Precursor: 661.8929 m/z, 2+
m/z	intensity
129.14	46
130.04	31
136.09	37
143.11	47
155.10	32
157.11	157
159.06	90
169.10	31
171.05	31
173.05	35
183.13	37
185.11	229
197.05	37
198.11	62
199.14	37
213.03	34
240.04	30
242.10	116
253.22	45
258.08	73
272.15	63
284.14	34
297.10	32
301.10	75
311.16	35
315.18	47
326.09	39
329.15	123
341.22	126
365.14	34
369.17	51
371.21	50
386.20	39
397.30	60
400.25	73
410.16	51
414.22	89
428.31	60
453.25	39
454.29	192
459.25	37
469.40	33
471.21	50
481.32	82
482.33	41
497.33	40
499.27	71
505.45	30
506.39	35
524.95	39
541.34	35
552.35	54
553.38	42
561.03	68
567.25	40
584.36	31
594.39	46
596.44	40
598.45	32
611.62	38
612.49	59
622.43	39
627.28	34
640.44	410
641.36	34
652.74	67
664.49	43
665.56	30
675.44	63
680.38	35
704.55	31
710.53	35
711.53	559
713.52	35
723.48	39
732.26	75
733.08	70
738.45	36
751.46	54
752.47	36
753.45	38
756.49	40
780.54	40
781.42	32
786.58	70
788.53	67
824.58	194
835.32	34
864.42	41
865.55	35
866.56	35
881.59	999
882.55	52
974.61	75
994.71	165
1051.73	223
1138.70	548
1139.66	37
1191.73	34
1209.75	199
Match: IASGLGLAWIVGR(+10.01) [high]
Modifications: a heavy SILAC label on R13
Theoretical neutral mass: 1321.7746 Da
Precursor mass error: -2.5 ppm
Intensity explained: 61%
Bonds covered: 11 of 12
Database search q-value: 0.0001
From protein: Glutathione S-transferase 3, mitochondrial (MGST3, O14880)
Protein positions: 85-97
Observed mass: 1321.771 Da
Residues the ladder does not order: G12-R13
Peak labels: y8 at 881.59, y6 at 711.53, y11 at 1138.70, y5 at 640.44, y1 or b2 at 185.11, y10 at 1051.73, y12 at 1209.75, y7 at 824.58, y4 at 454.29, y9 at 994.71, a2 at 157.11, y3 at 341.22, b4 at 329.15, y2 at 242.10, immonium W at 159.06, a5 at 414.22, b6-H2O at 481.32, b6 at 499.27, b3 at 272.15, b7 at 612.49, y8 isotope at 882.55, b7-H2O at 594.39, y5-H2O at 622.43, y11 isotope at 1139.66, b4-H2O at 311.16, y12-H2O at 1191.73, y5 isotope at 641.36

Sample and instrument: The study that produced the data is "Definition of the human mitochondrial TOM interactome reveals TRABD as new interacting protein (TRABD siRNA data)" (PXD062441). Taxon: Homo sapiens. Conditions of this sample: strain: HEK293 Flp-In T-REx; material: whole cell lysate; medium: SILAC DMEM high glucose with 10% dialyzed FBS; time: 72 h after siRNA transfection; silac mix: TRABD siRNA versus non-targeting siRNA. Cleaved with trypsin. Data were collected with HCD fragmentation on Orbitrap Ascend. Expect fragment mass errors of up to 0.5 m/z.